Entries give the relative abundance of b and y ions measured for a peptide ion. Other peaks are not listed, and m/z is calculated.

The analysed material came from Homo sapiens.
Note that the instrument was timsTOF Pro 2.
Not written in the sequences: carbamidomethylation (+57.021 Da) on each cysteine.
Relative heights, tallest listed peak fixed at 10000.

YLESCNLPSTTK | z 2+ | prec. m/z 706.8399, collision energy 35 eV
1249.609 (899) (y11)
1136.525 (2344) (y10)
1007.483 (3274) (y9)
920.451 (1349) (y8)
880.387 (867) (b7)
767.303 (2729) (b6)
760.420 (3098) (y7)
646.377 (1765) (y6)
533.293 (10000) (y5)
493.229 (1509) (b4)
436.240 (2216) (y4)
406.197 (1733) (b3)
277.155 (2681) (b2)
248.160 (5601) (y2)

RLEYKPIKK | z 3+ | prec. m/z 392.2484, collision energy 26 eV
900.530 (2020) (b7)
776.503 (1520) (y6)
690.393 (5283) (b5)
613.440 (4111) (y5)
562.298 (8047) (b4)
514.816 (2159) (b8^2)
485.345 (9292) (y4)
399.235 (10000) (b3)
388.292 (2056) (y3)
345.700 (674) (b5^2)
307.223 (3179) (y5^2)
275.208 (3315) (y2)
270.192 (2747) (b2)
243.176 (2937) (y4^2)

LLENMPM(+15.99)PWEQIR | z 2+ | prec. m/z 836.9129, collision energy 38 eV
1203.565 (5542) (y9)
1072.524 (10000) (y8)
975.472 (4521) (y7)
828.436 (2484) (y6)
601.301 (9170) (b5)
470.261 (6689) (b4)
416.262 (7642) (y3)

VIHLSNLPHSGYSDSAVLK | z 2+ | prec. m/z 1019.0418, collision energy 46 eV
1318.690 (2257) (b12)
1260.622 (1245) (y12)
1098.605 (1050) (b10)
1026.510 (4009) (y10)
939.478 (3308) (y9)
882.457 (2607) (y8)
777.462 (6421) (b7)
719.393 (2412) (y7)
664.378 (3774) (b6)
632.361 (4048) (y6)
550.335 (4707) (b5)
517.334 (5874) (y5)
463.303 (10000) (b4)
359.265 (3230) (y3)
350.219 (5254) (b3)

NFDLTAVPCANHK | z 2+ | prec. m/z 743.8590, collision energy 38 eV
1225.599 (816) (y11)
1110.572 (707) (y10)
997.488 (2874) (y9)
896.441 (1595) (y8)
825.404 (1899) (y7)
761.383 (975) (b7)
726.335 (10000) (y6)
662.314 (1473) (b6)
629.282 (737) (y5)
591.277 (686) (b5)
490.230 (2209) (b4)
398.215 (87) (y3)
377.146 (2339) (b3)
284.172 (556) (y2)
262.119 (1061) (b2)

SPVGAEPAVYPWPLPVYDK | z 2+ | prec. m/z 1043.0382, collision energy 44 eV
1114.593 (3772) (y9)
971.483 (6348) (b10)
831.461 (10000) (y7)
808.420 (7305) (b9)
621.324 (4370) (y5)
541.262 (8623) (b6)
341.182 (9878) (b4)

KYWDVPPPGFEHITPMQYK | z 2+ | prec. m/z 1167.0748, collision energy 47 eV
1544.757 (2888) (y13)
767.376 (8452) (y6)
692.340 (8101) (b5)
666.328 (8804) (y5)
593.272 (7183) (b4)
478.245 (10000) (b3)

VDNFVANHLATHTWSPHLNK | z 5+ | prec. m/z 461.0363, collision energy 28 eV
1220.617 (6211) (y10)
1182.590 (1307) (b11)
982.510 (4902) (y8)
881.463 (5557) (y7)
863.942 (9019) (y15^2)
695.383 (9087) (y6)
608.352 (7842) (y5)
511.299 (7715) (y4)
374.240 (10000) (y3)

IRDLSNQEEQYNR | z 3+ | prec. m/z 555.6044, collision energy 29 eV
1085.522 (2415) (b9)
966.428 (2783) (y7)
956.480 (2415) (b8)
838.369 (5000) (y6)
827.437 (4858) (b7)
709.326 (9375) (y5)
699.378 (2358) (b6)
585.336 (4092) (b5)
580.284 (10000) (y4)
540.739 (4915) (y8^2)
498.303 (4658) (b4)
452.225 (7417) (y3)
414.222 (6167) (b7^2)
385.219 (4204) (b3)
289.162 (5425) (y2)

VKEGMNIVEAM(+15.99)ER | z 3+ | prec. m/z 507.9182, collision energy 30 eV
1000.513 (1355) (b9)
977.472 (699) (y8)
871.471 (923) (b8)
863.429 (1311) (y7)
772.402 (3306) (b7)
750.345 (5649) (y6)
711.839 (872) (y12^2)
659.318 (7212) (b6)
651.277 (10000) (y5)
647.792 (224) (y11^2)
583.271 (328) (y10^2)
545.275 (1519) (b5)
522.234 (3667) (y4)
451.197 (604) (y3)
436.239 (1182) (b8^2)
386.705 (2019) (b7^2)
357.213 (811) (b3)
304.162 (1536) (y2)